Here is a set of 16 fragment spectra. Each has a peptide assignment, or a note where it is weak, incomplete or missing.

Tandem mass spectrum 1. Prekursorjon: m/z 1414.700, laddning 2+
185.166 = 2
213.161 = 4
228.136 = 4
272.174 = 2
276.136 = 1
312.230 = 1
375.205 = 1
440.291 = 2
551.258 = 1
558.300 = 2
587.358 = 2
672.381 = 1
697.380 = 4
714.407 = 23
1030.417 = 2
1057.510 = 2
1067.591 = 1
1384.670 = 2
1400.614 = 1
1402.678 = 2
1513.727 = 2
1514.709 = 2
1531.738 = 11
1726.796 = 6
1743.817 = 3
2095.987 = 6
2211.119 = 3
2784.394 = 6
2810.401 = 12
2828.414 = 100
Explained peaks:
* 272.174 = y2
* 714.407 = y6
* 1531.738 = y13
* 1743.817 = y15
* 1057.510 = y19^2+
* 213.161 = b2
* 312.230 = b3
* 440.291 = b4
* 587.358 = b5
* 697.380 = y6-NH3
* 1384.670 = y12-H2O
* 1513.727 = y13-H2O
* 1514.709 = y13-NH3
* 1726.796 = y15-NH3
* 2095.987 = y19-H2O
* 1067.591 = b10-H2O
* 185.166 = a2
* 2828.414 = parent
* 375.205 = internal-VQF
Suggested sequence: VIVQFQPSSVPDEWGTTQDGQTRPR
Chance of being right: 0.90
Not ruled out: none in contention
Bonds covered: 9 of 24 | Species: Homo sapiens

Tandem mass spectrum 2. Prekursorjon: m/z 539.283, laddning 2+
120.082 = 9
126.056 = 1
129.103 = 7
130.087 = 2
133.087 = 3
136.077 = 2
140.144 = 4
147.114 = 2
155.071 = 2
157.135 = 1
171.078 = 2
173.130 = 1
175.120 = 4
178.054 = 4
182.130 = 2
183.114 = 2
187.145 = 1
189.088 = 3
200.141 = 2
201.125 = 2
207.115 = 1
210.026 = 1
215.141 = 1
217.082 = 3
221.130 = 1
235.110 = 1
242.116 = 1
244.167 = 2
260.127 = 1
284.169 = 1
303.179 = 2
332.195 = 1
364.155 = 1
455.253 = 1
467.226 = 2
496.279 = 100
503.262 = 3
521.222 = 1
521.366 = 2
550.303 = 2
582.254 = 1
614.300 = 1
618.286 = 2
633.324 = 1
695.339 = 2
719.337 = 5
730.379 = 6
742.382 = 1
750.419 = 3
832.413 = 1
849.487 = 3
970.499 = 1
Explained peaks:
* 147.114 = y1
* 332.195 = y3
* 633.324 = y6
* 730.379 = y7
* 235.110 = b2
* 129.103 = y1-H2O
* 130.087 = y1-NH3
* 207.115 = a2
* 120.082 = imm F
Suggested sequence: FSLPSVDGQK
Chance of being right: 0.90
Not ruled out: none in contention
Bonds covered: 5 of 9 | Species: Homo sapiens

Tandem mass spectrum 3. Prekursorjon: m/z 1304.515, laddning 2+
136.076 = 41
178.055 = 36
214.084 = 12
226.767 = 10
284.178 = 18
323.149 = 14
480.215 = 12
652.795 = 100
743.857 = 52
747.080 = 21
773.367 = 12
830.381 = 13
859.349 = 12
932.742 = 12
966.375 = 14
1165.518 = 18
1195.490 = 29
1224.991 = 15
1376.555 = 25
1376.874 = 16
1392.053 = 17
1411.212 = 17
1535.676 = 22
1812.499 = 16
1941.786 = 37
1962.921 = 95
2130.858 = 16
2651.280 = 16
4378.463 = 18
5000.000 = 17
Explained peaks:
* 859.349 = y7
* 830.381 = b7
* 136.076 = imm Y
Suggested sequence: DEELLTESEENDSEEGSEEM[Oxidation]YK
Chance of being right: 0.60
Not ruled out: none in contention

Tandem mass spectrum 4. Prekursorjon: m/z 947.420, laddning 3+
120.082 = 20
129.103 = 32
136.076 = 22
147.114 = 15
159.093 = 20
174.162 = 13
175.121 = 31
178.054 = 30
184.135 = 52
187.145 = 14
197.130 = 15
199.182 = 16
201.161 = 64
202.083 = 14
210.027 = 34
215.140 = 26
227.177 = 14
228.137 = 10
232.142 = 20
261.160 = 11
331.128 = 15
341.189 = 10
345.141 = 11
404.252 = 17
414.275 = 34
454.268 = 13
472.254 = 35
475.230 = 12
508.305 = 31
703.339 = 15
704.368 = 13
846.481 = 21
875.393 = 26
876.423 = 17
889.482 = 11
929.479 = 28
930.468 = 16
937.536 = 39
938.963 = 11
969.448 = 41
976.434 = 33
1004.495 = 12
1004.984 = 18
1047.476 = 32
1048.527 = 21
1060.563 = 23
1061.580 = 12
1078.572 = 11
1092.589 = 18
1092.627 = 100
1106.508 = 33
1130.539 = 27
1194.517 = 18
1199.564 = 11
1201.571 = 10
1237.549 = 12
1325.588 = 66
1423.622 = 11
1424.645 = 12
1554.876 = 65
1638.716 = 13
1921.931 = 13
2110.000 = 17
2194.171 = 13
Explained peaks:
* 147.114 = y1
* 341.189 = y3
* 969.448 = y9
* 1106.508 = y10
* 1237.549 = y11
* 1423.622 = y12
* 1638.716 = y14
* 876.423 = y15^2+
* 1921.931 = y17
* 1004.984 = y18^2+
* 2110.000 = y19
* 1199.564 = y21^2+
* 129.103 = y1-H2O
* 159.093 = imm W
Suggested sequence: GSNPSC[Carbamidomethyl]QTSGLLSQWMHSTSSHEGHK
Chance of being right: 0.90
Not ruled out: none in contention
Bonds covered: 12 of 25 | Species: Homo sapiens

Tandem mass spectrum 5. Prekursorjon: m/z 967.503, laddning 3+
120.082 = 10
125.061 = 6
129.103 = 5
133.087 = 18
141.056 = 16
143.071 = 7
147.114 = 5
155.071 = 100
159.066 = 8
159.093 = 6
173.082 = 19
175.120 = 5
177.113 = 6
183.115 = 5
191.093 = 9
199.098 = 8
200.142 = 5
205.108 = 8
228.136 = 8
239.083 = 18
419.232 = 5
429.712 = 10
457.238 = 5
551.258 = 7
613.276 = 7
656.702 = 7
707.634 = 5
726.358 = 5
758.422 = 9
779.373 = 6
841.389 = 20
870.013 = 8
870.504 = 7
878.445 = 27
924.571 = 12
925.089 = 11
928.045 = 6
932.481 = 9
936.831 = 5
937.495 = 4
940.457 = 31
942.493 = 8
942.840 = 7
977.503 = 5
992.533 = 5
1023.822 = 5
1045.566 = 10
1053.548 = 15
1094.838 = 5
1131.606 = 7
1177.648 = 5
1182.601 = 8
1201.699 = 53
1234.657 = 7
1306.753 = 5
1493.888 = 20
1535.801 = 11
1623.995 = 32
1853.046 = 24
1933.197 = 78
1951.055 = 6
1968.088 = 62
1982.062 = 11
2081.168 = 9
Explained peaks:
* 175.120 = y1
* 228.136 = b2
* 457.238 = b4
* 932.481 = b8
* 1045.566 = b9
* 200.142 = a2
* 120.082 = imm F
* 159.093 = imm W
Suggested sequence: NITQLSFQLISEPM[Oxidation]FGDYWIVVKR
Chance of being right: 0.60
Not ruled out: none in contention

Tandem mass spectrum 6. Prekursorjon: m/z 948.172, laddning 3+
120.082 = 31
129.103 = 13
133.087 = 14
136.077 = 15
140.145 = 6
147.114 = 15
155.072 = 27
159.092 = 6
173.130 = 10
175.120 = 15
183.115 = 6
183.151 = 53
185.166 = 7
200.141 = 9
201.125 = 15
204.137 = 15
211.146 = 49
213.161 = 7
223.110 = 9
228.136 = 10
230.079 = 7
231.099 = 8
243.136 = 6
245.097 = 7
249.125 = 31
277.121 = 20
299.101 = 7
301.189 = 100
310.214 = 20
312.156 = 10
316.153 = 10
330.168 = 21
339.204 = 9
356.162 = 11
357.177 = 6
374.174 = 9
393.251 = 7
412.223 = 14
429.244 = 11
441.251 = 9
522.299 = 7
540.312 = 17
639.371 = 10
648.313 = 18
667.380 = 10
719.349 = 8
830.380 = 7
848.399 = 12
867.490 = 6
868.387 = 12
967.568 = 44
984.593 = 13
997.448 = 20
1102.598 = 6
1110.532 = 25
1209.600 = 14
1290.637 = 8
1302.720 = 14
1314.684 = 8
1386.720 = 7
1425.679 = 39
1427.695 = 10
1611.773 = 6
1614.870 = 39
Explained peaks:
* 147.114 = y1
* 204.137 = y2
* 301.189 = y3
* 429.244 = y4
* 967.568 = y9
* 1614.870 = y15
* 277.121 = b2
* 374.174 = b3
* 129.103 = y1-H2O
* 412.223 = y4-NH3
* 356.162 = b3-H2O
* 249.125 = a2
* 310.214 = internal-PIV
* 312.156 = internal-VTE-H2O
* 330.168 = internal-VTE
* 339.204 = internal-LPQ
* 648.313 = internal-PEGNHL
* 667.380 = internal-PQSILQ
* 120.082 = imm F
Suggested sequence: EFPIVTEVIEAPEGNHLPQSILQPGK
Chance of being right: 0.90
Not ruled out: none in contention
Bonds covered: 8 of 25 | Species: Homo sapiens

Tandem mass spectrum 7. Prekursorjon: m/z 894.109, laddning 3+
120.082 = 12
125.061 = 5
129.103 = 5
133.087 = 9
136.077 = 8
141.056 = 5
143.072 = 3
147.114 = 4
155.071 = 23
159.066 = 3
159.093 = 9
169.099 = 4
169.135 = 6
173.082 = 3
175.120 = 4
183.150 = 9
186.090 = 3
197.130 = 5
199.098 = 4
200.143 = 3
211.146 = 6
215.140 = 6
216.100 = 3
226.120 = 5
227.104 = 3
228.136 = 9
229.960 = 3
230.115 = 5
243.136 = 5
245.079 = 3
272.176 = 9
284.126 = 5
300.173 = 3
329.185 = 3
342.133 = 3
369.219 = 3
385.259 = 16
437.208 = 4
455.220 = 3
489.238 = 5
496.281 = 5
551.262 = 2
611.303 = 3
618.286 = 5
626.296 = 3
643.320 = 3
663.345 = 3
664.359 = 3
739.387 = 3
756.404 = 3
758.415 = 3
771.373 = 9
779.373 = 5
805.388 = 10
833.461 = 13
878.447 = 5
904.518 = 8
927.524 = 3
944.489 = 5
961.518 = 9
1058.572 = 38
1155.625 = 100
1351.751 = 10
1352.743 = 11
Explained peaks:
* 175.120 = y1
* 272.176 = y2
* 385.259 = y3
* 663.345 = y5
* 833.461 = y7
* 961.518 = y8
* 1058.572 = y9
* 1155.625 = y10
* 1351.751 = y12
* 245.079 = b2
* 342.133 = b3
* 455.220 = b4
* 618.286 = b5
* 944.489 = y8-NH3
* 437.208 = b4-H2O
* 169.099 = internal-AP
* 169.135 = internal-PV-CO
* 183.150 = internal-PI-CO
* 186.090 = internal-QG
* 197.130 = internal-PV
* 211.146 = internal-PI
* 226.120 = internal-PQ
* 227.104 = internal-EP
* 284.126 = internal-PEG
* 489.238 = internal-DPIY
* 136.077 = imm Y
* 1352.743 = y12 iso1
Suggested sequence: EDPIYDEPEGLAPVPPQGLYDLPR
Chance of being right: 0.99
Not ruled out: none in contention
Bonds covered: 13 of 23 | Species: Homo sapiens

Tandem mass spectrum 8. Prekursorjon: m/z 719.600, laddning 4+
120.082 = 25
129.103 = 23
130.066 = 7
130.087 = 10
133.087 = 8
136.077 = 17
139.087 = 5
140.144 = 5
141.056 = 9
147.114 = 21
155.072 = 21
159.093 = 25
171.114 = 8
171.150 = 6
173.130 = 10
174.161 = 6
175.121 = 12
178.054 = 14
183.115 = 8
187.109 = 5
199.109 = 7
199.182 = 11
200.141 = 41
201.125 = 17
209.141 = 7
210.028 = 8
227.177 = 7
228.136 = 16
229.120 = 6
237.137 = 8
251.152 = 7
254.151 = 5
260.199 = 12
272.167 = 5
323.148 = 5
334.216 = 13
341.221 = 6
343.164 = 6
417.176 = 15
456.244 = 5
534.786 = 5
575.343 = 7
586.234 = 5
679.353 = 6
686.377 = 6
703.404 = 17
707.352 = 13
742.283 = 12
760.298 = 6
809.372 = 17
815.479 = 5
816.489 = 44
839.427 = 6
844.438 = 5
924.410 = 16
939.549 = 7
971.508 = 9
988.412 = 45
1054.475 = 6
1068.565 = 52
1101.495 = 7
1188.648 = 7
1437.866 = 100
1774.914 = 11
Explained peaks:
* 147.114 = y1
* 260.199 = y2
* 971.508 = y9
* 1068.565 = y10
* 534.786 = y10^2+
* 839.427 = y16^2+
* 1774.914 = y17
* 237.137 = b2
* 586.234 = b5
* 760.298 = b7
* 988.412 = b9
* 1101.495 = b10
* 129.103 = y1-H2O
* 130.087 = y1-NH3
* 742.283 = b7-H2O
* 924.410 = b9-CH4SO
* 209.141 = a2
* 323.148 = internal-GQH
Suggested sequence: HVM[Oxidation]SDSSLDLPTVSGQHPPAADIEDLK
Chance of being right: 0.90
Not ruled out: none in contention
Bonds covered: 10 of 26 | Species: Homo sapiens

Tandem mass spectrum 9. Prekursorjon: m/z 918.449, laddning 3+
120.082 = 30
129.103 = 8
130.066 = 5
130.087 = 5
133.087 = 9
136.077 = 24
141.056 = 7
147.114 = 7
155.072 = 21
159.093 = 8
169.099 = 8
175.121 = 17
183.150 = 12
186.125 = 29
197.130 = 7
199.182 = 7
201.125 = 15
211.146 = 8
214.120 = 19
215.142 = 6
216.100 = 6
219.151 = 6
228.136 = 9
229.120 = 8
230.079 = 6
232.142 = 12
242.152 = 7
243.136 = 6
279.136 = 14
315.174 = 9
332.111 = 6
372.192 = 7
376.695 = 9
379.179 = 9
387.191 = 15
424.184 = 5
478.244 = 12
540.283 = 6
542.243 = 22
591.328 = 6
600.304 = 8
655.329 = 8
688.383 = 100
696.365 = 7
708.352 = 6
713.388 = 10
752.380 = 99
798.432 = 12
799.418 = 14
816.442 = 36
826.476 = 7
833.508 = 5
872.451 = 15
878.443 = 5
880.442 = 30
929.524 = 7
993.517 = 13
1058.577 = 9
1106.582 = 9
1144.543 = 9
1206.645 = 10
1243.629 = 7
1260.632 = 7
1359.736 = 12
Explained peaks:
* 175.121 = y1
* 232.142 = y2
* 379.179 = y3
* 542.243 = y4
* 655.329 = y5
* 752.380 = y6
* 376.695 = y6^2+
* 880.442 = y7
* 214.120 = b2
* 372.192 = b4
* 600.304 = b6
* 713.388 = b7
* 826.476 = b8
* 478.244 = y4-CH4SO
* 591.328 = y5-CH4SO
* 688.383 = y6-CH4SO
* 816.442 = y7-CH4SO
* 929.524 = y8-CH4SO
* 1058.577 = y9-CH4SO
* 1260.632 = y11-CH4SO
* 696.365 = b7-NH3
* 186.125 = a2
* 216.100 = internal-GGT
* 230.079 = internal-DGG
* 332.111 = internal-SDE
* 387.191 = internal-TGLD
* 136.077 = imm Y
Suggested sequence: NVTGLDLLSSVDGGTSDEIQPLYM[Oxidation]GR
Chance of being right: 0.99
Not ruled out: none in contention
Bonds covered: 12 of 25 | Species: Homo sapiens

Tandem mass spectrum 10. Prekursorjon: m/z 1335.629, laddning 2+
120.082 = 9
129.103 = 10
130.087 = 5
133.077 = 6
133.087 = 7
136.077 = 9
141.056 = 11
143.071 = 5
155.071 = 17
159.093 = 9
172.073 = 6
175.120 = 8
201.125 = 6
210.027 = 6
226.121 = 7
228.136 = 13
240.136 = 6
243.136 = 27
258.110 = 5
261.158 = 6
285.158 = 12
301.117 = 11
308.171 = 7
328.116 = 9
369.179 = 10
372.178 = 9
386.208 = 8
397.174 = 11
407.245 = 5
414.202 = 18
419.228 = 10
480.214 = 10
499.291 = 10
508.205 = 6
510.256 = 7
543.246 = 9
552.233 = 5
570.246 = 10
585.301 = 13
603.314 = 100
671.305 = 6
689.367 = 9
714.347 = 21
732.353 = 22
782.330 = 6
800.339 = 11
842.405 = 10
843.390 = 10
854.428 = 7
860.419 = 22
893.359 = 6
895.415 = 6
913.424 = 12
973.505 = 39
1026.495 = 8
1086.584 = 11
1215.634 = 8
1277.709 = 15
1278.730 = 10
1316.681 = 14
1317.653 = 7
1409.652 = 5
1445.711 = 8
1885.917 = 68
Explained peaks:
* 261.158 = y2
* 419.228 = y4
* 603.314 = y6
* 732.353 = y7
* 860.419 = y8
* 973.505 = y9
* 1086.584 = y10
* 1215.634 = y11
* 1316.681 = y12
* 1445.711 = y13
* 1885.917 = y17
* 243.136 = b2
* 414.202 = b4
* 129.103 = y1-H2O
* 130.087 = y1-NH3
* 585.301 = y6-H2O
* 714.347 = y7-H2O
* 842.405 = y8-H2O
* 843.390 = y8-NH3
* 397.174 = b4-NH3
* 510.256 = b5-NH3
* 386.208 = a4
* 172.073 = internal-GN
* 228.136 = internal-NL
* 258.110 = internal-QE
* 285.158 = internal-GNL
* 301.117 = internal-EGN
* 328.116 = internal-PDD
* 372.178 = internal-LEE
* 570.246 = internal-PDDLE
Suggested sequence: LEGNLEEPDDLETEILQEPSGTNK
Chance of being right: 0.99
Not ruled out: none in contention
Bonds covered: 13 of 23 | Species: Homo sapiens

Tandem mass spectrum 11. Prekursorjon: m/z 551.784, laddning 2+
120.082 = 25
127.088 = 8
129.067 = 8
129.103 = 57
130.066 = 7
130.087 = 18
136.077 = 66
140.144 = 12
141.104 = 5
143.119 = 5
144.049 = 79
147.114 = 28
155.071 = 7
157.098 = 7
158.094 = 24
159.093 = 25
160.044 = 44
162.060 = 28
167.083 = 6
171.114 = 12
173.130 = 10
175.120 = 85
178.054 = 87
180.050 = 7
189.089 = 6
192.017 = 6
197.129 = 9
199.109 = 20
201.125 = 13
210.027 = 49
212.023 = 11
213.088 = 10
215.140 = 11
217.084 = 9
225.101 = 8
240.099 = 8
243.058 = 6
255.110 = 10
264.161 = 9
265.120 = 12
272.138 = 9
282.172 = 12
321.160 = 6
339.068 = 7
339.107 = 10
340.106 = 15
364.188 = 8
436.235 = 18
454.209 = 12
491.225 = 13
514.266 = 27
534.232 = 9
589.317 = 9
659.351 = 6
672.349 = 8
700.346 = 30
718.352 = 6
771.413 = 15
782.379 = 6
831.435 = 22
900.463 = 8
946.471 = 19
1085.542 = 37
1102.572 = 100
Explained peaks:
* 175.120 = y1
* 589.317 = y4
* 718.352 = y5
* 831.435 = y6
* 946.471 = y7
* 272.138 = b2
* 514.266 = b4
* 700.346 = b5
* 158.094 = y1-NH3
* 255.110 = b2-NH3
* 672.349 = a5
* 1102.572 = parent
* 159.093 = imm W
Suggested sequence: RDLEWVER
Chance of being right: 0.99
Not ruled out: none in contention
Bonds covered: 6 of 7 | Species: Homo sapiens

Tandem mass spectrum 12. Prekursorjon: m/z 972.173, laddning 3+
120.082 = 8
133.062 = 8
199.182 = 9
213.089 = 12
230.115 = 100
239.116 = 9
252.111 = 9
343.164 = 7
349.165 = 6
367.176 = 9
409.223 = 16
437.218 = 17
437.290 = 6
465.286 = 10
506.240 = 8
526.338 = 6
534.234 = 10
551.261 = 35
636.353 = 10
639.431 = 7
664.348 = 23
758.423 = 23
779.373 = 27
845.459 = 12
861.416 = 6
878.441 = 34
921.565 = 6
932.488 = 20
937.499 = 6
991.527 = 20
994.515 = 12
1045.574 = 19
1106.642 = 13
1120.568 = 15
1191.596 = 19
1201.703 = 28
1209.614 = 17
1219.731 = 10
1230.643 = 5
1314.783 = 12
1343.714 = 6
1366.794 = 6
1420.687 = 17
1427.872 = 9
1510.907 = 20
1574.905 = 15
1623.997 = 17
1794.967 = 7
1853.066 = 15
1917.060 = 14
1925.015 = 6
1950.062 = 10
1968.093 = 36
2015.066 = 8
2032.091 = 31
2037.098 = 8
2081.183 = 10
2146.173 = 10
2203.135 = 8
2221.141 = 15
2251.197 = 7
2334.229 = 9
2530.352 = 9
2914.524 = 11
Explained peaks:
* 2334.229 = y20
* 1343.714 = y24^2+
* 937.499 = b10
* 758.423 = y12-NH3^2+
* 2032.091 = y17-NH3
* 2914.524 = parent
Suggested sequence: MPAPALPTSAM[Oxidation]AVQVPLWHHYLQAIR
Chance of being right: 0.55
Not ruled out: LYLRELPEPVIPYAKYEDFLSC[Carbamidomethyl]AK - 0.05
More than one sequence is compatible with the scan.

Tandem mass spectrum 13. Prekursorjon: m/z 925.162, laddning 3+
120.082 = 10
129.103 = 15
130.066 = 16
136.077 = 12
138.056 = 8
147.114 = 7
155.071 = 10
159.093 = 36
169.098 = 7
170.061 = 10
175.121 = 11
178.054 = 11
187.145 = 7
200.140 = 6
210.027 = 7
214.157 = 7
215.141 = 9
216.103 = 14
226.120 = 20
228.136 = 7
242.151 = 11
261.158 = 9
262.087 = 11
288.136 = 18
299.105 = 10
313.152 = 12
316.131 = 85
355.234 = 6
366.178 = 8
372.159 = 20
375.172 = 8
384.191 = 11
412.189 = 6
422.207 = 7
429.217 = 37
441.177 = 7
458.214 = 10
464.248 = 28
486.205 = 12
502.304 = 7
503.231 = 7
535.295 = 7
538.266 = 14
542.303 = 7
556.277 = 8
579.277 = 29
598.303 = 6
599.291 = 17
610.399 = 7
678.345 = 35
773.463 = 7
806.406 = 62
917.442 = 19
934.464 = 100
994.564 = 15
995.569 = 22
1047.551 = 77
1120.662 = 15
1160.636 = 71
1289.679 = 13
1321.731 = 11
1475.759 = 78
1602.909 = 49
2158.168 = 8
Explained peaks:
* 147.114 = y1
* 261.158 = y2
* 502.304 = y4
* 773.463 = y7
* 1120.662 = y10
* 1321.731 = y12
* 1602.909 = y15
* 2158.168 = y21
* 242.151 = b2
* 503.231 = b4
* 129.103 = y1-H2O
* 372.159 = b3-NH3
* 486.205 = b4-NH3
* 598.303 = b5-H2O
* 599.291 = b5-NH3
* 214.157 = a2
Suggested sequence: QLM[Oxidation]NLPQSAATPALSNPHLTAVLQNK
Chance of being right: 0.90
Not ruled out: none in contention
Bonds covered: 10 of 25 | Species: Homo sapiens

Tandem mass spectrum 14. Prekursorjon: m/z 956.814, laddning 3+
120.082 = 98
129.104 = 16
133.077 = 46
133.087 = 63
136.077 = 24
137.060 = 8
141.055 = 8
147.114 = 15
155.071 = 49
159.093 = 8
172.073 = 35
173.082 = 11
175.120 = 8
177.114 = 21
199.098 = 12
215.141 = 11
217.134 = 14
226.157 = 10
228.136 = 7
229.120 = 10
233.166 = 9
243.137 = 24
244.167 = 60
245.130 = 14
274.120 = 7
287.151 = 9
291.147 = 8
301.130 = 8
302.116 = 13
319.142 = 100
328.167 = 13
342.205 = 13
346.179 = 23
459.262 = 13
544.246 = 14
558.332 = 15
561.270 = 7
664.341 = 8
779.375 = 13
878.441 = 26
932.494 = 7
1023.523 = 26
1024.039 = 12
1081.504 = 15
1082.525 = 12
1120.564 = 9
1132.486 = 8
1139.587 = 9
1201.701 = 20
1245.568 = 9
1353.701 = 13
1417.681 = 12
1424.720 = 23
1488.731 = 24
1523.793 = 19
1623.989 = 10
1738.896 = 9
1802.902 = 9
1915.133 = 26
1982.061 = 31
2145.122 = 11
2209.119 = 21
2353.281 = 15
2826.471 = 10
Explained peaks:
* 147.114 = y1
* 244.167 = y2
* 1417.681 = y12
* 1488.731 = y13
* 1023.523 = y18^2+
* 2209.119 = y19
* 172.073 = b2
* 319.142 = b3
* 561.270 = b5
* 129.104 = y1-H2O
* 226.157 = y2-H2O
* 1139.587 = y10-CH4SO
* 1424.720 = y13-CH4SO
* 1523.793 = y14-CH4SO
* 2145.122 = y19-CH4SO
* 301.130 = b3-H2O
* 302.116 = b3-NH3
* 544.246 = b5-NH3
* 291.147 = a3
* 328.167 = internal-PFT-H2O
* 342.205 = internal-LEV
* 346.179 = internal-PFT
* 459.262 = internal-PFTL
* 558.332 = internal-PFTLV
* 120.082 = imm F
* 136.077 = imm Y
Suggested sequence: NGFLEVYPFTLVADVNADRNM[Oxidation]EIPK
Chance of being right: 0.90
Not ruled out: none in contention
Bonds covered: 9 of 24 | Species: Homo sapiens

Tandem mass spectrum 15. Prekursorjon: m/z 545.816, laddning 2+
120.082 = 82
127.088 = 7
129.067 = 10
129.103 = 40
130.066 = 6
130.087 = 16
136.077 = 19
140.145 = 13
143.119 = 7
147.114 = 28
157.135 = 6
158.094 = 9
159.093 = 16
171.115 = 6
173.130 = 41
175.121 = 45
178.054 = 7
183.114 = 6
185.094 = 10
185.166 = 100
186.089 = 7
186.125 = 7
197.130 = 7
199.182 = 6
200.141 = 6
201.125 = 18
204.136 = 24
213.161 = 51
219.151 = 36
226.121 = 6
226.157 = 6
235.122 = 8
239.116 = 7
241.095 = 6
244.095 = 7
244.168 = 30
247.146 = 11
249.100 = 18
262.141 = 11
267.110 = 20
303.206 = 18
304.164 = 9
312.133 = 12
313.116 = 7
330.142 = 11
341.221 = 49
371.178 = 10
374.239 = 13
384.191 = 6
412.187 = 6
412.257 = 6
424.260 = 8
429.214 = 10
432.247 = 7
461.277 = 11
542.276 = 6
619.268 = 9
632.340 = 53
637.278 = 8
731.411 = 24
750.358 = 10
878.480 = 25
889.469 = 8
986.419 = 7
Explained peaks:
* 147.114 = y1
* 204.136 = y2
* 303.206 = y3
* 374.239 = y4
* 461.277 = y5
* 632.340 = y7
* 731.411 = y8
* 878.480 = y9
* 213.161 = b2
* 129.103 = y1-H2O
* 130.087 = y1-NH3
* 186.125 = y2-H2O
* 185.166 = a2
* 143.119 = internal-AV-CO
* 171.115 = internal-AV
* 219.151 = internal-VF-CO
* 247.146 = internal-VF
* 330.142 = internal-GNSA
* 120.082 = imm F
Suggested sequence: IVFVGNSAVGK
Chance of being right: 0.99
Not ruled out: none in contention
Bonds covered: 8 of 10 | Species: Homo sapiens

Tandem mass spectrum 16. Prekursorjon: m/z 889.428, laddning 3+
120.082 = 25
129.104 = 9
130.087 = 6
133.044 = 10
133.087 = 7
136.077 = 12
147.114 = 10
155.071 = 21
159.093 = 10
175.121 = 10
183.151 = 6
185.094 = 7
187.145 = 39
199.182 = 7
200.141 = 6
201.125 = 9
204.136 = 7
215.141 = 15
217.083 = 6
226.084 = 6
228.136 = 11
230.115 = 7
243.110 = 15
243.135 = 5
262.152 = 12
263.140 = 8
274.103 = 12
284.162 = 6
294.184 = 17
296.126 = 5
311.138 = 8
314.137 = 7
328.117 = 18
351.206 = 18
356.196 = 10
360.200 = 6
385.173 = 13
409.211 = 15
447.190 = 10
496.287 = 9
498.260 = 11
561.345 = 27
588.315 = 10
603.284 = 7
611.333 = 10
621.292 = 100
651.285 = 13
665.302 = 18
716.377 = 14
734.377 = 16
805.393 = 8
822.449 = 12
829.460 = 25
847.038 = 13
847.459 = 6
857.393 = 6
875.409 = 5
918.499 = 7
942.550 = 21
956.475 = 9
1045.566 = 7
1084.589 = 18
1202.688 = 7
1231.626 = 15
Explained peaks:
* 147.114 = y1
* 294.184 = y2
* 409.211 = y3
* 621.292 = y5
* 734.377 = y6
* 847.459 = y7
* 918.499 = y8
* 1231.626 = y11
* 215.141 = b2
* 875.409 = b8
* 129.104 = y1-H2O
* 130.087 = y1-NH3
* 603.284 = y5-H2O
* 284.162 = b3-H2O
* 857.393 = b8-H2O
* 187.145 = a2
* 296.126 = internal-PSE-H2O
* 314.137 = internal-PSE
* 328.117 = internal-PDD
* 385.173 = internal-PSEA
* 498.260 = internal-PSEAL
* 120.082 = imm F
* 133.044 = imm C(cam)
Suggested sequence: TISEDSIEVLSTC[Carbamidomethyl]PSEALIPDDFK
Chance of being right: 0.90
Not ruled out: none in contention
Bonds covered: 10 of 23 | Species: Homo sapiens

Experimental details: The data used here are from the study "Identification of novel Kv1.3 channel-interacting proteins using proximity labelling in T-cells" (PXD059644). Organism of origin: Homo sapiens. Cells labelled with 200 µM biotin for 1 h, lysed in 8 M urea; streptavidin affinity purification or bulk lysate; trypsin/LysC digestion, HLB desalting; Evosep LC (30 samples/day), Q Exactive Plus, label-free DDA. Digestion of the proteins employed trypsin. Note that fragments of known charge are reported as if singly charged.